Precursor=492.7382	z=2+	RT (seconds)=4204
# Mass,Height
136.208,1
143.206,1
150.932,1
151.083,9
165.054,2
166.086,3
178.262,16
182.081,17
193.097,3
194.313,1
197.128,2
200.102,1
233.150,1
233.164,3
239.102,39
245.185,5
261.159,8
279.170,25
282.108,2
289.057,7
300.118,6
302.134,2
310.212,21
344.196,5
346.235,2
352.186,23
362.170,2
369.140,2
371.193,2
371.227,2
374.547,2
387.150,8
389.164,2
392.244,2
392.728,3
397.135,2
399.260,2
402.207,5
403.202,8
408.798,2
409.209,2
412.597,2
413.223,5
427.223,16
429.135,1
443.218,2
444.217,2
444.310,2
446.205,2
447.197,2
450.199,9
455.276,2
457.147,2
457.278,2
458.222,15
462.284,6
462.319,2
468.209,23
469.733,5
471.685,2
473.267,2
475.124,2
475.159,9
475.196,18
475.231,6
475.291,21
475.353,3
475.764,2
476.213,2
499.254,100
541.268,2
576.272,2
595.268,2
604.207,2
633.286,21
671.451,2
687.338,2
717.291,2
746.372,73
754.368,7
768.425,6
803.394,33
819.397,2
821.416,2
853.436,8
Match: SPSDVFIGY
Match confidence: probable, 95%
Modified residues: none | Chemical formula: C46H65N9O15 | Mass error: +1.9 ppm | Matched intensity: 53% | Bonds covered: 5 of 8 | Source protein: E3 ubiquitin-protein ligase RNF213 (RNF213, Q63HN8) | Residues: 3213-3221 | Observed mass: 983.462 Da | Order not shown by the fragments: S1-D4
Peak assignments: 182.081 y1; 233.164 internal FI-CO; 239.102 y2; 261.159 internal FI; 282.108 internal PSD-H2O; 300.118 internal PSD; 302.134 internal SDV; 352.186 y3; 362.170 internal DVF; 369.140 b4-H2O; 387.150 b4; 468.209 b5-H2O; 499.254 y4; 633.286 b6; 746.372 b7; 803.394 b8

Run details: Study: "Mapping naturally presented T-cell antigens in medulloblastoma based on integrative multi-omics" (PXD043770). The sample was sourced from Homo sapiens. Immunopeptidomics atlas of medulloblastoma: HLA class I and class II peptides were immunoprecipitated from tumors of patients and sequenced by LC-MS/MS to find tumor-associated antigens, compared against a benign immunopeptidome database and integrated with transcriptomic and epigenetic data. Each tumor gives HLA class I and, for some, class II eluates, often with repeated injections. Experimental condition: material: brain tumor tissue; clinical group: medulloblastoma; extract: HLA class I immunoprecipitation (W6/32). No protease step here; the peptides were measured undigested. The instrument was Orbitrap Fusion Lumos, and the fragmentation method was CID.